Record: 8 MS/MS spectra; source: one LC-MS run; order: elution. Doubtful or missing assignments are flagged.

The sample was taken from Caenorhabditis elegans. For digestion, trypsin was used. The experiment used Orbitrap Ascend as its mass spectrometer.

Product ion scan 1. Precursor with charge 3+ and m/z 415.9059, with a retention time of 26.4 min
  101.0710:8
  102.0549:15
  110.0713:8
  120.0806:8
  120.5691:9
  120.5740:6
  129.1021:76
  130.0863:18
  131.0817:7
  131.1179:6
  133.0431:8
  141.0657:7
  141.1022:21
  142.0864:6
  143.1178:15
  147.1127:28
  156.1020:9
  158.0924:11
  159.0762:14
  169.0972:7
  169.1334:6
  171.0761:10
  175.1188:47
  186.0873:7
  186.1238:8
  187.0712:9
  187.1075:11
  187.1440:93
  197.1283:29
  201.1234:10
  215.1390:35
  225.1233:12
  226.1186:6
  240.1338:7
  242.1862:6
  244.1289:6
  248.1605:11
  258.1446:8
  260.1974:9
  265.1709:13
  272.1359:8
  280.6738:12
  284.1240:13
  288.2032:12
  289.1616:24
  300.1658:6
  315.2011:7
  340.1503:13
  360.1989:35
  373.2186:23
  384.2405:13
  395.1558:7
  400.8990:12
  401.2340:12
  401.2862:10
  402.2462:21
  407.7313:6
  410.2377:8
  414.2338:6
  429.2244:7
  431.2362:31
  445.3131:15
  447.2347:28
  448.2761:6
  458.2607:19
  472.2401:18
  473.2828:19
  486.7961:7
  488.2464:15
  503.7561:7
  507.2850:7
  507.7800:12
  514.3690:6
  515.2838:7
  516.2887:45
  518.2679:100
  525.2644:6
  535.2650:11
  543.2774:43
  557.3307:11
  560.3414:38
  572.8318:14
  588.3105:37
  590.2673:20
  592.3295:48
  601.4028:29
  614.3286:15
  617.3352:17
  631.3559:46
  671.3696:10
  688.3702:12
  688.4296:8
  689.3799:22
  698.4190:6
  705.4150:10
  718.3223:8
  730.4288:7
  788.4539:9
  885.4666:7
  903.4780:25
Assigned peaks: 147.1127: y1, 260.1974: y2, 445.3131: y3, 560.3414: y4, 280.6738: y4++, 689.3799: y5, 788.4539: y6, 903.4780: y7, 516.2887: y8++, 572.8318: y9++, 215.1390: b2, 458.2607: b4, 557.3307: b5, 129.1021: y1-H2O, 130.0863: y1-NH3, 242.1862: y2-H2O, 671.3696: y5-H2O, 885.4666: y7-H2O, 507.2850: y8-H2O++, 507.7800: y8-NH3++, 197.1283: b2-H2O, 187.1440: a2, 414.2338: internal DK[Carbamidomethyl]I, 472.2401: internal KDVE, 543.2774: internal EDK[Carbamidomethyl]I, 102.0549: imm(E)
Best candidate: TLKDVEDK[Carbamidomethyl]IK
Probability: 0.90
Theoretical neutral mass: 1244.6976 Da; Cleavages seen: 9 of 9; Measured neutral mass: 1244.696 Da; Order not fixed by the main ion series: none

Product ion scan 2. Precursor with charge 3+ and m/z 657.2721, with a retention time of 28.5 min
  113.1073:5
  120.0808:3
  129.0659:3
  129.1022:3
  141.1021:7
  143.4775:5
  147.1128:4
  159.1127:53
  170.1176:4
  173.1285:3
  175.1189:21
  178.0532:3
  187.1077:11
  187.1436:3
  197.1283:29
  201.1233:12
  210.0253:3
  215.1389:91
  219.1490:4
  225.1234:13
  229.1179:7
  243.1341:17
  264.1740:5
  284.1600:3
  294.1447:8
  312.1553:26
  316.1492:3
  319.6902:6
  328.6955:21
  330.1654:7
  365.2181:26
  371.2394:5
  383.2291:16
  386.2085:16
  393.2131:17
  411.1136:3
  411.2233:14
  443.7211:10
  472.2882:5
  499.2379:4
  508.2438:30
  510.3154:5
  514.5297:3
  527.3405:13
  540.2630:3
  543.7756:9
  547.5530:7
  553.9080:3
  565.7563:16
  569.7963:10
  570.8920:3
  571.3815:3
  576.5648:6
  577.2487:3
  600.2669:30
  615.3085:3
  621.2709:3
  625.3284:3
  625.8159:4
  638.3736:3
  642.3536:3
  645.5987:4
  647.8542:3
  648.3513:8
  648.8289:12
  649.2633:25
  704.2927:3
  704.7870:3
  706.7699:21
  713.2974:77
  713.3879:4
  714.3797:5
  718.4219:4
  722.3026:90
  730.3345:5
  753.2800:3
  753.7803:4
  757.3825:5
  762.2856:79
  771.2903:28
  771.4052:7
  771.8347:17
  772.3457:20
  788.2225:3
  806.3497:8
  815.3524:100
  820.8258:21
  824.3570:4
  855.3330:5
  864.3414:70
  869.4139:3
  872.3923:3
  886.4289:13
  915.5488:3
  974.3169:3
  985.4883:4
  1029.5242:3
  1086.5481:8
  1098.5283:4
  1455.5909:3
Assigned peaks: 175.1189: y1, 527.3405: y4, 264.1740: y4++, 328.6955: y5++, 771.4052: y6, 386.2085: y6++, 886.4289: y7, 443.7211: y7++, 508.2438: y8++, 565.7563: y9++, 706.7699: y11++, 771.2903: y12++, 820.8258: y13++, 547.5530: y13+++, 864.3414: y14++, 576.5648: y14+++, 243.1341: b2, 330.1654: b3, 510.3154: y4-NH3, 638.3736: y5-H2O, 319.6902: y5-H2O++, 869.4139: y7-NH3, 499.2379: y8-H2O++, 600.2669: y10-H3PO4++, 722.3026: y12-H3PO4++, 762.2856: y12-H2O++, 771.8347: y13-H3PO4++, 815.3524: y14-H3PO4++, 855.3330: y14-H2O++, 225.1234: b2-H2O, 312.1553: b3-H2O, 411.2233: b4-H2O, 540.2630: b5-H2O, 215.1389: a2, 159.1127: internal SV-CO, 173.1285: internal LS-CO, 187.1077: internal SV, 197.1283: internal PV, 201.1233: internal LS, 229.1179: internal VE, 316.1492: internal SVE
Best candidate: ELSVEDS[Phospho]DEDDEPVRR
Probability: 0.99
Theoretical neutral mass: 1968.7950 Da; Cleavages seen: 11 of 15; Measured neutral mass: 1968.794 Da; Order not fixed by the main ion series: E1-L2, D6-S7, P13-R15

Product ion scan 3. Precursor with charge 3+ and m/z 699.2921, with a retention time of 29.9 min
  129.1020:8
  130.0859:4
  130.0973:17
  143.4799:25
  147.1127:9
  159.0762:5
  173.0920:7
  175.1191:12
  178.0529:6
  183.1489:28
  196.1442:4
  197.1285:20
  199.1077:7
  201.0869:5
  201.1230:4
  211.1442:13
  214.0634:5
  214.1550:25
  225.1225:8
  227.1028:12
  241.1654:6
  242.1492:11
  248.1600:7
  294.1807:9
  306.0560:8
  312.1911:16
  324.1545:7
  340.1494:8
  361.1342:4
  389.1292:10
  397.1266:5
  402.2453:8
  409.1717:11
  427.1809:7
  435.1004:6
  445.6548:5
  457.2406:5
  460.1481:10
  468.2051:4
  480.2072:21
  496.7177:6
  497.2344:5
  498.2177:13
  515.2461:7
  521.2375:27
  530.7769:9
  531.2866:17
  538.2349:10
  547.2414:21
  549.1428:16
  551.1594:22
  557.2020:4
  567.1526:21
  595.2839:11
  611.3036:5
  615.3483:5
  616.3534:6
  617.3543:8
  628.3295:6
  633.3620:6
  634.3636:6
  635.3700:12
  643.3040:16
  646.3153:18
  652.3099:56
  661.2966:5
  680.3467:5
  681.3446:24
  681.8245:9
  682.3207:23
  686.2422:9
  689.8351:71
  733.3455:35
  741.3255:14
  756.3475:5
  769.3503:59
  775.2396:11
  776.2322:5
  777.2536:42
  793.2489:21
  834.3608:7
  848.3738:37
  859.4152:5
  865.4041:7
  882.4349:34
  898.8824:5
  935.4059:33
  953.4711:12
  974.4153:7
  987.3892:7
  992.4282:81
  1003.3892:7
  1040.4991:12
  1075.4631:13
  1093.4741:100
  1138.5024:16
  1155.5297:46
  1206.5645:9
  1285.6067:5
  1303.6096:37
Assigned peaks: 175.1191: y1, 402.2453: y3, 531.2866: y4, 646.3153: y5, 733.3455: y6, 848.3738: y7, 935.4059: y8, 468.2051: y8++, 992.4282: y9, 496.7177: y9++, 1093.4741: y10, 547.2414: y10++, 1206.5645: y11, 1303.6096: y12, 652.3099: y12++, 567.1526: b4, 793.2489: b6, 1003.3892: b8, 974.4153: y9-H2O, 1075.4631: y10-H2O, 538.2349: y10-H2O++, 1285.6067: y12-H2O, 643.3040: y12-H2O++, 756.3475: y14-H2O++, 306.0560: b2-H2O, 435.1004: b3-H2O, 549.1428: b4-H2O, 775.2396: b6-H2O, 159.0762: internal TG, 183.1489: internal PI-CO, 199.1077: internal PE-CO, 211.1442: internal PI, 227.1028: internal PE, 294.1807: internal PIT-H2O, 312.1911: internal PIT, 324.1545: internal PEP, 361.1342: internal TGSD
Best candidate: C[Carbamidomethyl]M[Dioxidation]ENPEPITGSDSDENLR
Probability: 0.90
Theoretical neutral mass: 2094.8470 Da; Cleavages seen: 12 of 17; Measured neutral mass: 2094.854 Da; Order not fixed by the main ion series: C1-N4, P5-E6, N16-L17

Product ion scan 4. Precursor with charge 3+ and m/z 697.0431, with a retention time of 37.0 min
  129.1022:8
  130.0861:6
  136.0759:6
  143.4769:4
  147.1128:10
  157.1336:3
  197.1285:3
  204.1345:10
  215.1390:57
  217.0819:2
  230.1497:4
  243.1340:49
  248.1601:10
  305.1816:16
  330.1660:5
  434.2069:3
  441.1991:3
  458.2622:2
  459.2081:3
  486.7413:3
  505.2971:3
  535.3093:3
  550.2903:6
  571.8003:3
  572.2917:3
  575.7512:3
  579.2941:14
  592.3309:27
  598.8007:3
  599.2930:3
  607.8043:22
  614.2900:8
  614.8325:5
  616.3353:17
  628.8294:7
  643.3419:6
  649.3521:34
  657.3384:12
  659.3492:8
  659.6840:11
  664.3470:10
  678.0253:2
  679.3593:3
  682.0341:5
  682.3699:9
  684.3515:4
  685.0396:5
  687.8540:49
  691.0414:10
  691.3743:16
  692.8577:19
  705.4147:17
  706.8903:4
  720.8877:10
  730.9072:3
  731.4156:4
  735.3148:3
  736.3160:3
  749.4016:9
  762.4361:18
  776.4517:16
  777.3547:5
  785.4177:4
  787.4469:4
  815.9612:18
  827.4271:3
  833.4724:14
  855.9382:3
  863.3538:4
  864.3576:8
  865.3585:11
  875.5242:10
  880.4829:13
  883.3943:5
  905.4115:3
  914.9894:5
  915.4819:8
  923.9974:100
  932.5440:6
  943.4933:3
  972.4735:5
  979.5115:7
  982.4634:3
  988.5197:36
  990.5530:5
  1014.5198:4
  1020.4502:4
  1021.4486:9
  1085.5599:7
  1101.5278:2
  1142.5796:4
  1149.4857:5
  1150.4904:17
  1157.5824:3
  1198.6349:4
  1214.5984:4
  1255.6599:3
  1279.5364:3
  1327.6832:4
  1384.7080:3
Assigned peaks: 147.1128: y1, 248.1601: y2, 535.3093: y5, 592.3309: y6, 705.4147: y7, 776.4517: y8, 875.5242: y9, 990.5530: y10, 730.9072: y13++, 787.4469: y14++, 815.9612: y15++, 880.4829: y16++, 923.9974: y17++, 616.3353: y17+++, 988.5197: y18++, 659.3492: y18+++, 243.1340: b2, 330.1660: b3, 459.2081: b4, 785.4177: b7, 550.2903: b9++, 1214.5984: b10, 607.8043: b10++, 657.3384: b11++, 1384.7080: b12, 692.8577: b12++, 749.4016: b13++, 129.1022: y1-H2O, 130.0861: y1-NH3, 230.1497: y2-H2O, 914.9894: y17-H2O++, 915.4819: y17-NH3++, 979.5115: y18-H2O++, 441.1991: b4-H2O, 598.8007: b10-H2O++, 599.2930: b10-NH3++, 855.9382: b16-H2O++, 215.1390: a2, 691.0414: precursor-H2O+++, 691.3743: precursor-NH3+++, 217.0819: internal ES, 659.6840: y18+++ 13C, 731.4156: y13++ 13C
Best candidate: IESEGLRK[Carbamidomethyl]EDVAIGSSITK
Probability: 0.50
Alternative assignments: IESEGLRKE[Carbamidomethyl]DVAIGSSITK (0.20); none of these (0.30)
Measured neutral mass: 2088.107 Da

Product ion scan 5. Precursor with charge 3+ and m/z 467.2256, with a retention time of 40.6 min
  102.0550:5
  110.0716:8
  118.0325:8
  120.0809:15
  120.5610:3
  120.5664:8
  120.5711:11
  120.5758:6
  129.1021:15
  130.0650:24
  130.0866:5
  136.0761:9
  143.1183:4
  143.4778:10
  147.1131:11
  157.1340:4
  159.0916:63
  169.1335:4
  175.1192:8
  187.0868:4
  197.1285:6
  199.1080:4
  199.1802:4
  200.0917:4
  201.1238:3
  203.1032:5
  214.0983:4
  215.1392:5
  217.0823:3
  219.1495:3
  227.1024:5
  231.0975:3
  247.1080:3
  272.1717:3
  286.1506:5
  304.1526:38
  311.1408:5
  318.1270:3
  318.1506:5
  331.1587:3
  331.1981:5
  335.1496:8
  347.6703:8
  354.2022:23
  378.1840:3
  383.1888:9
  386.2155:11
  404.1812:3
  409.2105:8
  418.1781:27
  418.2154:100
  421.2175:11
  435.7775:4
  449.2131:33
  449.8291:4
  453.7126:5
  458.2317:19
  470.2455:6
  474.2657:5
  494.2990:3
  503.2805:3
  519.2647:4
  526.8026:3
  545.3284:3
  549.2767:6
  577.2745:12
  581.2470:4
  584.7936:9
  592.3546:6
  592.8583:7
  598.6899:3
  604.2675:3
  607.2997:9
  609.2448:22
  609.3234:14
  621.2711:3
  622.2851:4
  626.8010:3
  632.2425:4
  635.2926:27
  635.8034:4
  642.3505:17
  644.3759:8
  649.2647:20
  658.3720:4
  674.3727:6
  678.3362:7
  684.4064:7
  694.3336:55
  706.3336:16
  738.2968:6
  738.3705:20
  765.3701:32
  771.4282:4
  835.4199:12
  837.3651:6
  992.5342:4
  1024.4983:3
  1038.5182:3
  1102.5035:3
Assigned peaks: 175.1192: y1, 335.1496: y2, 581.2470: y4, 694.3336: y5, 347.6703: y5++, 765.3701: y6, 383.1888: y6++, 622.2851: y9++, 286.1506: b2, 449.2131: b3, 635.2926: b4, 318.1506: b4++, 706.3336: b5, 604.2675: b9-H2O++, 421.2175: a3, 607.2997: a4, 678.3362: a5, 102.0550: imm(E), 136.0761: imm(Y), 159.0916: imm(W)
Best candidate: REYWALT[Dehydrated]YC[Carbamidomethyl]R
Probability: 0.85
Alternative assignments: none of these (0.15)
Theoretical neutral mass: 1398.6503 Da; Cleavages seen: 8 of 9; Measured neutral mass: 1398.655 Da; Order not fixed by the main ion series: T7-Y8

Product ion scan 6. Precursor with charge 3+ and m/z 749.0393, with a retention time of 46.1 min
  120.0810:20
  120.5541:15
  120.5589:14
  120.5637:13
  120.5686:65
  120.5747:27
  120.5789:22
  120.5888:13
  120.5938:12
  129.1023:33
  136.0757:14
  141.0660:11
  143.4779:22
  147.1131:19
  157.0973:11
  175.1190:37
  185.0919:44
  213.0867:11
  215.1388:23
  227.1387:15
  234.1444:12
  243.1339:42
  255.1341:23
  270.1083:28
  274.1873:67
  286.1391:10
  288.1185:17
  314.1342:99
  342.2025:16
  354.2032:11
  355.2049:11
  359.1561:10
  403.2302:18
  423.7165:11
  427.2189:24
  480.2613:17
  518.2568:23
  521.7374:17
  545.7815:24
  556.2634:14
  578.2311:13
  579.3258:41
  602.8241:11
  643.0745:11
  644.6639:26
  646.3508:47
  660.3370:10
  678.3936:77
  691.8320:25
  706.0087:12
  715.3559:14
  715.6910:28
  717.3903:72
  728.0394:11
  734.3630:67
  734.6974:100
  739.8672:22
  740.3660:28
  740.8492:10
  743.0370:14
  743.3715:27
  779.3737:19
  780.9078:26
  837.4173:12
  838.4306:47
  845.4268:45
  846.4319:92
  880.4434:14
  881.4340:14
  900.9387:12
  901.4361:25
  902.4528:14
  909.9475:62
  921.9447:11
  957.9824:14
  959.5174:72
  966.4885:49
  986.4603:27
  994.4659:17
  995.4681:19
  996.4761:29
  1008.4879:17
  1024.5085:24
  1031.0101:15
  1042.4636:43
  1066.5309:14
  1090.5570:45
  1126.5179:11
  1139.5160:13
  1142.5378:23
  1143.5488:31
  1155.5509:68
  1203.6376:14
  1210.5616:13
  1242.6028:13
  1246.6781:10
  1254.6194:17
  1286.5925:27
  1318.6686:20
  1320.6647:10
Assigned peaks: 175.1190: y1, 274.1873: y2, 403.2302: y3, 518.2568: y4, 646.3508: y5, 717.3903: y6, 846.4319: y7, 423.7165: y7++, 959.5174: y8, 480.2613: y8++, 1090.5570: y9, 545.7815: y9++, 1203.6376: y10, 1318.6686: y11, 780.9078: y13++, 845.4268: y14++, 909.9475: y15++, 966.4885: y16++, 644.6639: y16+++, 1031.0101: y17++, 185.0919: b2, 314.1342: b3, 427.2189: b4, 556.2634: b5, 1042.4636: b9, 521.7374: b9++, 1155.5509: b10, 1286.5925: b11, 921.9447: b16++, 986.4603: b17++, 900.9387: y15-H2O++, 901.4361: y15-NH3++, 957.9824: y16-NH3++, 691.8320: b12-NH3++, 157.0973: a2, 286.1391: a3, 743.0370: precursor-H2O+++, 215.1388: internal EL-CO, 243.1339: internal EL, 743.3715: precursor-H2O+++ 13C
Best candidate: [Delta:H(2)C(2)]-TGELEENKDIMLEAKDEVR
Probability: 0.75
Alternative assignments: none of these (0.25)
Measured neutral mass: 2244.096 Da

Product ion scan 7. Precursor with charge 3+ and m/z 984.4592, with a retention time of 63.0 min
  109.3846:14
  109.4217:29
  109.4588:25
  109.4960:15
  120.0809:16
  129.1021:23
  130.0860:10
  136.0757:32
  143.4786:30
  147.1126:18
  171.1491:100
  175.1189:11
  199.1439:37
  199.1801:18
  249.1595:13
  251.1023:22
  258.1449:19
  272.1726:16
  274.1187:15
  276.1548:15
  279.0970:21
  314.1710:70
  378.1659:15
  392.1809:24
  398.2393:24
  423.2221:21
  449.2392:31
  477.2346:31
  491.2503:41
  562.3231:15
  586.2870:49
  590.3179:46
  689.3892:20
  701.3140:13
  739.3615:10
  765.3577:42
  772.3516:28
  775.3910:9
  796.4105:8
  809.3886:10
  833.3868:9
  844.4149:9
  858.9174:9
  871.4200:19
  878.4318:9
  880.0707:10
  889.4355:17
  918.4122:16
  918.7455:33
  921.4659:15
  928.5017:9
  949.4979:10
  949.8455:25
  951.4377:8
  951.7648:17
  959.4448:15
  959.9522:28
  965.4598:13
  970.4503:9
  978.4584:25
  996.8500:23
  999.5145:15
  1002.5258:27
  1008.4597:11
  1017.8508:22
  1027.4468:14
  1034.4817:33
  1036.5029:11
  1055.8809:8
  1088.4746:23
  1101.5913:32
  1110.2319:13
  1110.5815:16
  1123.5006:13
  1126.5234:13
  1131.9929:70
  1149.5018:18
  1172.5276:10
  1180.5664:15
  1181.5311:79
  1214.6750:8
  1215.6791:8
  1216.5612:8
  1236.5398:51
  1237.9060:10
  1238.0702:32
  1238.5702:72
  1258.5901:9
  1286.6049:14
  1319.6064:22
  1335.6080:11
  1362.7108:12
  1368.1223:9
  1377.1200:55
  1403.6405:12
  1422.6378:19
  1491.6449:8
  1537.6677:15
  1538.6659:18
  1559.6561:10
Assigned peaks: no ion series assigned
Best candidate: no peptide assigned
Measured neutral mass: 2950.356 Da

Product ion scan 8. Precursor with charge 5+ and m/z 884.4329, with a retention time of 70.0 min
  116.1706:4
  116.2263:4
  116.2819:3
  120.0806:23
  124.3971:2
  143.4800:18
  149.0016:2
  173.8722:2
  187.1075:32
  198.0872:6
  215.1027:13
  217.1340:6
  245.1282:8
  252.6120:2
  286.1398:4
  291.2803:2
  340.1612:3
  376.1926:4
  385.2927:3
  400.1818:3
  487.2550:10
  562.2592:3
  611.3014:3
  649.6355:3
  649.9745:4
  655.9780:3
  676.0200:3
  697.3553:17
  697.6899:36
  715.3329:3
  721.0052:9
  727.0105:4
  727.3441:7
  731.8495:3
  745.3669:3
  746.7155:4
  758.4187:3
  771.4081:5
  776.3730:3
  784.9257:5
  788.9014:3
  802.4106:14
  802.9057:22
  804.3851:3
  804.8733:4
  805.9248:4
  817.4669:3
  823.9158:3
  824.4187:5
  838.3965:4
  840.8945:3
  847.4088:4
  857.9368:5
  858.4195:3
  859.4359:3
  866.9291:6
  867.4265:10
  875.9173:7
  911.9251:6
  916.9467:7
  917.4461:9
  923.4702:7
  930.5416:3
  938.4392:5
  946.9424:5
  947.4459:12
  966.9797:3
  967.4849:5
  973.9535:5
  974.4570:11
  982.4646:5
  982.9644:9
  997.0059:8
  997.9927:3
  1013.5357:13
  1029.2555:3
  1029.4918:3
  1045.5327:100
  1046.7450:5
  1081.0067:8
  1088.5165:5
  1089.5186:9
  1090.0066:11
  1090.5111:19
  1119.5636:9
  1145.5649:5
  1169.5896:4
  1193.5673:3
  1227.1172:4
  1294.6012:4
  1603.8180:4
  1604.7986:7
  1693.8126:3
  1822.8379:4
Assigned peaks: 376.1926: y4, 562.2592: y6, 1193.5673: y11, 1294.6012: y12, 1603.8180: y15, 802.4106: y15++, 866.9291: y16++, 923.4702: y17++, 997.0059: y18++, 1045.5327: y19++, 697.3553: y19+++, 1169.5896: y21++, 215.1027: b2, 286.1398: b3, 400.1818: b4, 946.9424: b17++, 982.4646: b18++, 1090.0066: b20++, 745.3669: y14-NH3++, 858.4195: y16-NH3++, 1013.5357: y19-CH4SO++, 1088.5165: b10-NH3, 838.3965: b15-NH3++, 938.4392: b17-NH3++, 973.9535: b18-NH3++, 1081.0067: b20-H2O++, 187.1075: a2, 217.1340: internal FP-CO, 245.1282: internal FP, 487.2550: internal PFIE, 120.0806: imm(F), 697.6899: y19+++ 13C, 802.9057: y15++ 13C, 867.4265: y16++ 13C, 947.4459: b17++ 13C, 974.4570: b18-NH3++ 13C, 982.9644: b18++ 13C, 1089.5186: b10-NH3 13C, 1090.5111: b20++ 13C
Best candidate: DVANC[Carbamidomethyl]LFTALSHSYLEAANTFPFIEPLVTLM[Oxidation]KENGEGSGR selected as M+3
Probability: 0.80
Alternative assignments: DVANC[Carbamidomethyl]LFTALSHSYLEAAN[Deamidated]TFPFIEPLVTLM[Oxidation]KENGEGSGR selected as M+2 (0.10); none of these (0.10)
Measured neutral mass: 4417.128 Da (M+3 peak)